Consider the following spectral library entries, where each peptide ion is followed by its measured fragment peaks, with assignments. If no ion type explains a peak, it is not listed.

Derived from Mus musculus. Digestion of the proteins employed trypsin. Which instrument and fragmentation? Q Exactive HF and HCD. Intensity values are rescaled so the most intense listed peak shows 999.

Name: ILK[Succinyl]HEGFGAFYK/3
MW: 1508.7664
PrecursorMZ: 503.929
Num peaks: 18
102.055 69 imm(E)
110.071 403 imm(H)
120.081 999 imm(F)
129.102 642 y1-H2O
130.086 364 y1-NH3
136.075 682 imm(Y)
147.113 496 y1
199.180 385 a2
227.175 89 b2
310.176 357 y2
457.244 132 y3
528.250 183 y9^2
585.302 133 y5
642.306 145 y10^2
698.845 73 y11^2
789.394 156 y7
918.431 118 y8
1055.484 106 y9
P(correct): 99%

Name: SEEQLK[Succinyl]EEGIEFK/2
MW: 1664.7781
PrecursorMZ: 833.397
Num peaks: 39
101.071 105 imm(Q)
102.055 114 imm(E)
120.081 128 imm(F)
129.102 244 y1-H2O
130.086 152 y1-NH3
147.113 344 y1
189.087 620 a2
199.071 85 b2-H2O
214.156 53 internal QL-CO
217.082 999 b2
240.098 360 internal EQ-H2O
242.150 66 internal QL
258.108 384 internal EQ
276.171 85 y2-H2O
294.181 629 y2
300.155 77 internal EGI
328.113 91 b3-H2O
342.202 109 internal LK[Succinyl]
346.124 309 b3
358.160 123 internal K[Succinyl]E
405.213 340 y3-H2O
423.225 284 y3
453.237 110 internal LK[Succinyl]E-H2O
456.172 70 b4-H2O
471.246 49 internal LK[Succinyl]E
474.183 206 b4
487.206 65 internal K[Succinyl]EE
536.310 97 y4
544.223 48 internal K[Succinyl]EEG
569.254 53 b5-H2O
587.264 121 b5
593.329 363 y5
652.330 53 y10-NH3^2
704.359 79 y6-H2O
722.372 246 y6
851.414 461 y7
1079.523 343 y8
1192.614 157 y9
1303.641 56 y10-NH3
P(correct): 99%

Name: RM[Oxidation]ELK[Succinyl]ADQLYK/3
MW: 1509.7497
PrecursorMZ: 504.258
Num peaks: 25
101.072 244 imm(Q)
129.103 600 y1-H2O
130.087 541 y1-NH3
136.076 419 imm(Y)
147.113 791 y1
240.146 168 b2-CH4SO
292.168 112 y2-H2O
304.146 226 b2
310.177 952 y2
315.129 523 internal ADQ
357.180 211 internal DQL
369.191 268 b3-CH4SO
405.191 206 a3
415.186 94 internal K[Succinyl]AD
423.264 227 y3
433.186 908 b3
518.278 155 a4
528.263 127 b4-H2O
534.295 315 y4-NH3
546.271 613 b4
551.319 299 y4
666.343 448 y5
710.380 95 b5-CH4SO
737.383 999 y6
774.382 124 b5
P(correct): 99%